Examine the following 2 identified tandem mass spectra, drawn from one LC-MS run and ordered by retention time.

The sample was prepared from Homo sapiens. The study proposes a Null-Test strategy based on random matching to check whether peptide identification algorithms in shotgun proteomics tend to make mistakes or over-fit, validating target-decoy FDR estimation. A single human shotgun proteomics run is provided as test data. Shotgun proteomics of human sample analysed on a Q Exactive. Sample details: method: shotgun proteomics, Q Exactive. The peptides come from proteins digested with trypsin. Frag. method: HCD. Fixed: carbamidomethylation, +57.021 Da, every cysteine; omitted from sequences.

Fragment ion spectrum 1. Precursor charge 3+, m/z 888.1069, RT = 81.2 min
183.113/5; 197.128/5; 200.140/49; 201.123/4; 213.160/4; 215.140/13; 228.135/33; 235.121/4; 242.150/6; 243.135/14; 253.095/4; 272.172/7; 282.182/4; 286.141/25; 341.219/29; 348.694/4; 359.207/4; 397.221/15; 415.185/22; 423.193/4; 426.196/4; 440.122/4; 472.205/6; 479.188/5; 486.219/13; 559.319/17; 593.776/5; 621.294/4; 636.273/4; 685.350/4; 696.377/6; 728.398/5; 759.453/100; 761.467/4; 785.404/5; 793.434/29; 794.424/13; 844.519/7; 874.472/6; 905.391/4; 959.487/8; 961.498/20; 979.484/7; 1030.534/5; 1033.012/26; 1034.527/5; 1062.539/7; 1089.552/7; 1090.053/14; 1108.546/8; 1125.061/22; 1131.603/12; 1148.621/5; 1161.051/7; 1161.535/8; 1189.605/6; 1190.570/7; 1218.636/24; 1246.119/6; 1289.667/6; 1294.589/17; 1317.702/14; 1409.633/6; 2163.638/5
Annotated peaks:
272.17	y(2)
359.21	y(3)
559.32	y(5)
696.38	y(6)
348.69	y(6)(2+)
793.43	y(7)
397.22	y(7)(2+)
979.48	y(9)
1108.55	y(10)
1294.59	y(12)
1409.63	y(13)
959.49	y(18)(2+)
1033.01	y(19)(2+)
1089.55	y(20)(2+)
1125.06	y(21)(2+)
1189.61	y(22)(2+)
1246.12	y(23)(2+)
228.14	y(4)-NH3(2+)
961.50	y(9)-H2O
1090.05	y(20)(2+) M+1
Putative peptide: [Acetyl]-ELEAIFGRPVVDGEEGEPHSISPR, 99%
Precursor error: -1.7 ppm
Share of listed intensity explained: 35%
Protein's organism: Homo sapiens
Measured neutral mass: 2661.299 Da

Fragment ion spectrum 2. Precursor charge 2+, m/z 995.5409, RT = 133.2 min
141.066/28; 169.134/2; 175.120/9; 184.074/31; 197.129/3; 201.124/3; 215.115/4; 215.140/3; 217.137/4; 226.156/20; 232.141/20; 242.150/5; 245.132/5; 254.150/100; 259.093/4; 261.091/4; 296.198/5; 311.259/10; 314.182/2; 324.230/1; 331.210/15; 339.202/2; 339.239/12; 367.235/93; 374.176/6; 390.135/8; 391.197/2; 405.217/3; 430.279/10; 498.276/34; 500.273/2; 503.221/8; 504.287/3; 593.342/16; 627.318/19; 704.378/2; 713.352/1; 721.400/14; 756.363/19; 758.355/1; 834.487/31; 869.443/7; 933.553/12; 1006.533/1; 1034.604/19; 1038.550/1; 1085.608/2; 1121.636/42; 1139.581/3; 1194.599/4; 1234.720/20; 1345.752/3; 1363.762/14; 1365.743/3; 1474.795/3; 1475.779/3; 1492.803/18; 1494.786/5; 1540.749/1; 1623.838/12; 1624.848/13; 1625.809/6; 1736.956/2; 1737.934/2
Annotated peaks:
175.12	y(1)
232.14	y(2)
331.21	y(3)
430.28	y(4)
593.34	y(5)
721.40	y(6)
834.49	y(7)
933.55	y(8)
1034.60	y(9)
1121.64	y(10)
1234.72	y(11)
1363.76	y(12)
1492.80	y(13)
1623.84	y(14)
141.07	b(1)
254.15	b(2)
367.24	b(3)
498.28	b(4)
627.32	b(5)
756.36	b(6)
869.44	b(7)
215.12	y(2)-NH3
314.18	y(3)-NH3
704.38	y(6)-NH3
1345.75	y(12)-H2O
1474.80	y(13)-H2O
1475.78	y(13)-NH3
226.16	a(2)
339.24	a(3)
201.12	internal IS
217.14	internal LM-CO
242.15	internal LQ
245.13	internal LM
259.09	internal EE
261.09	internal ME
374.18	internal LME
390.14	internal MEE
391.20	internal QYV
405.22	internal LQY
503.22	internal LMEE
1624.85	y(14) M+1
Putative peptide: [Carbamyl]-PLLMEEISTVLQYVVGR, 99%
Precursor error: +3.4 ppm
Share of listed intensity explained: 87%
Protein's organism: Homo sapiens
Measured neutral mass: 1989.067 Da